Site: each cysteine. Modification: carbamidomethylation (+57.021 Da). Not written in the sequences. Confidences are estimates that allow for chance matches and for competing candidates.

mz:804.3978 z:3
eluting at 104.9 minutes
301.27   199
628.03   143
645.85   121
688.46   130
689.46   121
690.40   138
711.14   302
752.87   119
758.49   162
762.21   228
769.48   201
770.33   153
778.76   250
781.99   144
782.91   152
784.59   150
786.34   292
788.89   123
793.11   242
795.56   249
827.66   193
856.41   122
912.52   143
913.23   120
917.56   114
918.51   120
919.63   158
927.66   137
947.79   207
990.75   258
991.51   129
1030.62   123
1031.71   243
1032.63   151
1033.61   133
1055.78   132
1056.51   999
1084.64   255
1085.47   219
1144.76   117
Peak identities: nothing assigned
Possible identities: unassigned
Observed mass: 2410.172 Da

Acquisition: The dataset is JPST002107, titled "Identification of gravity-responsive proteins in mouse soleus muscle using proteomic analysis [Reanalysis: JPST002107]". The biological material was derived from Mus musculus. The proteins were cleaved with trypsin. Instrument and fragmentation method: LTQ Orbitrap Elite, CID. The fragment scans are low resolution (about ±0.5 m/z).